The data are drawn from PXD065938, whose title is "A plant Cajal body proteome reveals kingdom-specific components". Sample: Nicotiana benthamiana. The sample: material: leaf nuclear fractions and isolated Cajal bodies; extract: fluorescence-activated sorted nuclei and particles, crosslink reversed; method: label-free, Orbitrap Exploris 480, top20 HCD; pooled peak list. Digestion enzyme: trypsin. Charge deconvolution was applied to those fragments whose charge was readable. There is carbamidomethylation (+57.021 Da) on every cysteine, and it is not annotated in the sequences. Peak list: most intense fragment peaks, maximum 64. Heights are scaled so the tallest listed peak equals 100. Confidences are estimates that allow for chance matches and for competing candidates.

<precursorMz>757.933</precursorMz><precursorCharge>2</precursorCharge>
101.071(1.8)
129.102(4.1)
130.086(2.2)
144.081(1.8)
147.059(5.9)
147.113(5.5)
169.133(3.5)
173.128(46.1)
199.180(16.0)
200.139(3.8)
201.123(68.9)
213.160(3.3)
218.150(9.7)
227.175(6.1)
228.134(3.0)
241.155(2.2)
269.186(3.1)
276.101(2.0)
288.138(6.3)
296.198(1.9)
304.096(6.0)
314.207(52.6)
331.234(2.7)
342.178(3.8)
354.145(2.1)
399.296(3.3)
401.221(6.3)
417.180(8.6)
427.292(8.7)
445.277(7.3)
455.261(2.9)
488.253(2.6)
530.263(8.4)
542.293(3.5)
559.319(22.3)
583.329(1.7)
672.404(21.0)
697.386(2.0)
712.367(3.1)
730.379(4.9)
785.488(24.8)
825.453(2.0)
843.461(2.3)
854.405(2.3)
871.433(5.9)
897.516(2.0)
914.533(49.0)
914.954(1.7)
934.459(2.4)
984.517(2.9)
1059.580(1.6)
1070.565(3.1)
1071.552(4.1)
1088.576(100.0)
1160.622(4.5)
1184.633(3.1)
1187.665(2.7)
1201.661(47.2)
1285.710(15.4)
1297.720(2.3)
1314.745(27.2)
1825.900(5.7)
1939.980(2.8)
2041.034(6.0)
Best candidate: none found
Precursor neutral mass: 1513.851 Da